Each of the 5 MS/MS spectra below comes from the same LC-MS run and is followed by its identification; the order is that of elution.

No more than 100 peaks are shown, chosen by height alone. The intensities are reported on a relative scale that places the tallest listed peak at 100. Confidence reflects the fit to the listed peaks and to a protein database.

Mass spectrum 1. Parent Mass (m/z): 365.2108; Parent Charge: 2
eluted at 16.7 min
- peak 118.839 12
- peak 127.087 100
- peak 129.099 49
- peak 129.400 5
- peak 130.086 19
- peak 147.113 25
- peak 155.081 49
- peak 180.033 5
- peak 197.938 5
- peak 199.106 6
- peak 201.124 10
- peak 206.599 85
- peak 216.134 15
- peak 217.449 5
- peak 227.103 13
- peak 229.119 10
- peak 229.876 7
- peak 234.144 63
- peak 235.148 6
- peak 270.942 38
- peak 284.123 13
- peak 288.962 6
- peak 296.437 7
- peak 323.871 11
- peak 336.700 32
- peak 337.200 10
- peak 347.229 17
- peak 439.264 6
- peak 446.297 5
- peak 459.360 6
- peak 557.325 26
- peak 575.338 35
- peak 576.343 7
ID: GPEVLSK, probability 0.99
Mods: none
Chemical formula: C32H56N8O11
Calculated monoisotopic mass: 728.4069 Da
Order not fixed by the main ion series: none
Fragment assignments: 127.087 is a2 | 234.144 is y2 | 155.081 is b2 | 575.338 is y5 | 336.700 is y6++ | 557.325 is y5-H2O | 147.113 is y1 | 130.086 is y1-NH3 | 347.229 is y3 | 216.134 is y2-H2O | 284.123 is b3 | 227.103 is int PE | 201.124 is int LS | 229.119 is int EV | 337.200 is y6++ isotope | 576.343 is y5 isotope | 199.106 is int PE-CO | 235.148 is y2 isotope | 446.297 is y4

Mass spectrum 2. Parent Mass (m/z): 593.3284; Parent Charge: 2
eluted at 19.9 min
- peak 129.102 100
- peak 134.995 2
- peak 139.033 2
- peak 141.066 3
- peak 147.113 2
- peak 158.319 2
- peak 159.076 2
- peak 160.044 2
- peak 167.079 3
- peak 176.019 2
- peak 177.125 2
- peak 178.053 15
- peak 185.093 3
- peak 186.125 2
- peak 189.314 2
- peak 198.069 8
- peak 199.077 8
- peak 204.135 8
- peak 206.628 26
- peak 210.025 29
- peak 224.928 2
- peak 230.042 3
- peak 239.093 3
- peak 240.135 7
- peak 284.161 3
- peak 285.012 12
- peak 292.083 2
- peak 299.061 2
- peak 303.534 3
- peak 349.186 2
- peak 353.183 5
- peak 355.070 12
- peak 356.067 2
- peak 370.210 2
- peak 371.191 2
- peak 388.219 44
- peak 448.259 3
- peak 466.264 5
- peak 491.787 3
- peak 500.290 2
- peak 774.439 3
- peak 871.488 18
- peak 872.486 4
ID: GEKPSVSIPSGK, probability 0.99
Mods: none
Chemical formula: C51H88N14O18
Calculated monoisotopic mass: 1184.6401 Da
Order not fixed by the main ion series: G1-E2, S5-I8, P9-S10
Fragment assignments: 129.102 is y1-H2O | 388.219 is y4 | 871.488 is y9 | 204.135 is y2 | 872.486 is y9 isotope | 284.161 is int PSV | 774.439 is y8 | 491.787 is y10-NH3++ | 370.210 is y4-H2O | 371.191 is y4-NH3 | 159.076 is a2 | 500.290 is y10++ | 186.125 is y2-H2O | 147.113 is y1

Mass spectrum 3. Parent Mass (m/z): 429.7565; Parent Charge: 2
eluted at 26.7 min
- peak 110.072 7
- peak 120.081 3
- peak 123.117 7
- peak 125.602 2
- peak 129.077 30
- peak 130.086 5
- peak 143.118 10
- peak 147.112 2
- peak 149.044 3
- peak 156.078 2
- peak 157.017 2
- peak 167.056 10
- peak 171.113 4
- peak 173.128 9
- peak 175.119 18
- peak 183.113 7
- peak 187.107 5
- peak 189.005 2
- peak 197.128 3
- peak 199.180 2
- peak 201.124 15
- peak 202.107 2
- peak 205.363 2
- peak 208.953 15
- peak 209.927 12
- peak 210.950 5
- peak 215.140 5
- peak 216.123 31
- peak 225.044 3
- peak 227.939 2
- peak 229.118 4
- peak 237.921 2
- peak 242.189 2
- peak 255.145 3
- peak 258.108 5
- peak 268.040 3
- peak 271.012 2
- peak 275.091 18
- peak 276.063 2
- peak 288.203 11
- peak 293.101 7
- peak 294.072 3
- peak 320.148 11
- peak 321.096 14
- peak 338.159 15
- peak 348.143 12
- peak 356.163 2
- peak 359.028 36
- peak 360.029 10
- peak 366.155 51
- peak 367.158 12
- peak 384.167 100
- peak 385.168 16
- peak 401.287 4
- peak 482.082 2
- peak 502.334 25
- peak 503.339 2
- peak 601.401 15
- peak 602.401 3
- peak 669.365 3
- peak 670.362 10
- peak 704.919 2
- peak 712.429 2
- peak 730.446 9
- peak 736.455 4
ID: GAEVTLIR, probability 0.90
Mods: none
Chemical formula: C37H67N11O12
Calculated monoisotopic mass: 857.4971 Da
Order not fixed by the main ion series: G1-A2
Fragment assignments: 502.334 is y4 | 175.119 is y1 | 601.401 is y5 | 288.203 is y2 | 730.446 is y6 | 258.108 is b3 | 401.287 is y3 | 602.401 is y5 isotope | 503.339 is y4 isotope | 712.429 is y6-H2O

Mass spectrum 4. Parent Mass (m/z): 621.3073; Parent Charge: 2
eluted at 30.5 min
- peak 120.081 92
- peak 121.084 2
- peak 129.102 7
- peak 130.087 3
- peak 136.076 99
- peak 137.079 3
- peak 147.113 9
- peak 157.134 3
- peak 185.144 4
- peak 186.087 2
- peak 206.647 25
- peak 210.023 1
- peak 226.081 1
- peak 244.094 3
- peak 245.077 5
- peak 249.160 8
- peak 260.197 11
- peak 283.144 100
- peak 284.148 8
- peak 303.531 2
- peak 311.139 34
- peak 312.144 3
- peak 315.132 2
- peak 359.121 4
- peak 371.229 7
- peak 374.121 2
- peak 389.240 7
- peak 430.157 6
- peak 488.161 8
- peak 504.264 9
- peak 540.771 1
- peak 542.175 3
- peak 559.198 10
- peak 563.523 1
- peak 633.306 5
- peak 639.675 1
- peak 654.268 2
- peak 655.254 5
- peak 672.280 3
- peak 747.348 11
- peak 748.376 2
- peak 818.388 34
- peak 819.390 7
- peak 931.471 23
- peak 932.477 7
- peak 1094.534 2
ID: FYIANEDEIK, probability 0.99
Mods: none
Chemical formula: C57H84N12O19
Calculated monoisotopic mass: 1240.5976 Da
Order not fixed by the main ion series: none
Fragment assignments: 283.144 is a2 | 136.076 is immonium Y | 120.081 is immonium F | 311.139 is b2 | 818.388 is y7 | 931.471 is y8 | 260.197 is y2 | 747.348 is y6 | 147.113 is y1 | 504.264 is y4 | 284.148 is a2 isotope | 488.161 is int NEDE | 389.240 is y3 | 819.390 is y7 isotope | 371.229 is y3-H2O | 932.477 is y8 isotope | 129.102 is y1-H2O | 430.157 is int ANED | 633.306 is y5 | 245.077 is int ED | 359.121 is int NED | 244.094 is int NE | 137.079 is immonium Y isotope | 312.144 is b2 isotope | 130.087 is y1-NH3 | 374.121 is int EDE | 121.084 is immonium F isotope | 186.087 is int AN | 1094.534 is y9 | 315.132 is int ANE | 226.081 is int NE-H2O

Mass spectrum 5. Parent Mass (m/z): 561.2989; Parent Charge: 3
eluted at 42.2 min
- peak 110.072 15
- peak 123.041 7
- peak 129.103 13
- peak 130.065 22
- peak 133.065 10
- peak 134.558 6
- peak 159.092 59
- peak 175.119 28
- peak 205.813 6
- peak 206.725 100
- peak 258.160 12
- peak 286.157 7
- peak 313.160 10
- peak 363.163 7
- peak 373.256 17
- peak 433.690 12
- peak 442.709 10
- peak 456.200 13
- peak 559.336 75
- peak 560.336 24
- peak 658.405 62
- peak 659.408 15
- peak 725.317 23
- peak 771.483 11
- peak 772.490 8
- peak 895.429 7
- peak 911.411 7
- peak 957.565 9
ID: KGAEHSDWLVWVVR, probability 0.90
Mods: none
Chemical formula: C78H116N22O20
Calculated monoisotopic mass: 1680.8736 Da
Order not fixed by the main ion series: K1-D7
Fragment assignments: 559.336 is y4 | 658.405 is y5 | 159.092 is immonium W | 175.119 is y1 | 560.336 is y4 isotope | 725.317 is b7 | 373.256 is y3 | 659.408 is y5 isotope | 110.072 is immonium H | 456.200 is b8++ | 258.160 is int VW-CO | 771.483 is y6 | 957.565 is y7 | 772.490 is y6 isotope | 911.411 is b8 | 363.163 is b7++ | 286.157 is int VW

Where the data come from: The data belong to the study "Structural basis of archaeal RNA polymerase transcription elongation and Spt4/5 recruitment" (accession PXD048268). Source organism: Pyrococcus furiosus. Experimental condition: strain: HisOnly; material: His-tag affinity eluate from cell lysate; genotype: plasmid expressing 6xHis-tag only; treatment: pulldown bait: His-tag only (control); time: 12 hours growth; medium: half-strength SME with yeast extract, peptone, pyruvate; setting: 95 °C, anaerobic. Digestion protease: trypsin. Data acquired on Q Exactive HF.